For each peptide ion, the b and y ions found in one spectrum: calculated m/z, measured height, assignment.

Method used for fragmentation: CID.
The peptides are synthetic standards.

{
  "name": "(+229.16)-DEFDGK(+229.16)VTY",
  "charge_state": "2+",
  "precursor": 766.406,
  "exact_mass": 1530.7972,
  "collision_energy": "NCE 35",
  "productMz": [345.197, 474.240, 575.811, 621.308, 625.345, 675.869, 736.335, 739.455, 793.357, 796.477, 911.504, 1058.572, 1187.615],
  "y": [8, 12, 15, 8, 18, 28, 100, 2, 2, 96, 13, 9, 7],
  "assignment": ["b1", "b2", "b6 2+", "b3", "b7 2+", "b8 2+", "b4", "y4", "b5", "y5", "y6", "y7", "y8"]
}

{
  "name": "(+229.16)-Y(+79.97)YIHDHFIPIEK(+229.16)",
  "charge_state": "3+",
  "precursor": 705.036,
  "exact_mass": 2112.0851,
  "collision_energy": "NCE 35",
  "productMz": [358.231, 376.276, 414.773, 443.707, 473.200, 501.220, 505.318, 556.837, 569.750, 614.350, 618.402, 636.263, 643.284, 682.880, 715.455, 748.352, 749.347, 804.894, 828.539, 869.416, 886.406, 975.608, 1001.433],
  "y": [2, 10, 1, 1, 2, 4, 7, 11, 22, 2, 3, 2, 91, 4, 100, 2, 4, 3, 19, 3, 7, 6, 16],
  "assignment": ["y4 2+", "y1", "y5 2+", "b4 2+", "b1", "b5 2+", "y2", "y7 2+", "b6 2+", "y8 2+", "y3", "b2", "b7 2+", "y9 2+", "y4", "b9 2+", "b3", "b10 2+", "y5", "b11 2+", "b4", "y6", "b5"]
}

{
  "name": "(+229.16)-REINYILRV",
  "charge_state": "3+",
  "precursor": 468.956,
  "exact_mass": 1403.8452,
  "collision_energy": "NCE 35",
  "productMz": [258.161, 371.724, 387.271, 453.256, 500.355, 510.298, 566.340, 663.419],
  "y": [25, 50, 75, 75, 50, 100, 100, 50],
  "assignment": ["b2 2+", "b4 2+", "y3", "b5 2+", "y4", "y8 2+", "b7 2+", "y5"]
}

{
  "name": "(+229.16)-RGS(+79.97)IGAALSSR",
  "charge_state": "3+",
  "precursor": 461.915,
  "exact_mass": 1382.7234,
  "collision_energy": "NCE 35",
  "productMz": [175.119, 193.639, 222.150, 231.637, 262.151, 267.156, 305.649, 331.185, 349.183, 386.271, 387.727, 390.702, 426.221, 443.293, 471.226, 499.737, 518.281, 533.304, 561.797, 604.341, 605.313, 610.291, 661.363, 774.447],
  "y": [17, 5, 8, 11, 6, 1, 22, 2, 23, 3, 7, 62, 100, 8, 2, 1, 19, 68, 10, 47, 22, 1, 64, 26],
  "assignment": ["y1", "b1 2+", "b2 2+", "y4 2+", "y2", "y5 2+", "b3 2+", "y7 2+", "y3", "b1", "y8 2+", "b5 2+", "b6 2+", "b2", "y9 2+", "y10 2+", "b8 2+", "y5", "b9 2+", "y6", "b10 2+", "b3", "y7", "y8"]
}

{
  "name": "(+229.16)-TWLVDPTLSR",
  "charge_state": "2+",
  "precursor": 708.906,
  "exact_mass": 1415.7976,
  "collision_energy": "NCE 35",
  "productMz": [331.218, 517.297, 573.336, 630.381, 688.362, 729.450, 787.431, 844.477, 900.515, 1086.594],
  "y": [2, 3, 100, 4, 2, 4, 1, 85, 2, 2],
  "assignment": ["b1", "b2", "y5", "b3", "y6", "b4", "y7", "b5", "y8", "y9"]
}

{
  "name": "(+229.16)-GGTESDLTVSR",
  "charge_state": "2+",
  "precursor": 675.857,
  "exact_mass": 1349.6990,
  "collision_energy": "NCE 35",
  "productMz": [262.151, 287.192, 344.213, 361.219, 445.261, 462.267, 574.303, 575.351, 661.335, 690.378, 776.362, 777.410, 889.446, 906.453, 990.494, 1007.500, 1064.522, 1089.562, 1176.595],
  "y": [1, 2, 4, 2, 5, 3, 16, 94, 8, 1, 100, 18, 9, 3, 11, 2, 4, 7, 8],
  "assignment": ["y2", "b1", "b2", "y3", "b3", "y4", "b4", "y5", "b5", "y6", "b6", "y7", "b7", "y8", "b8", "y9", "y10", "b9", "b10"]
}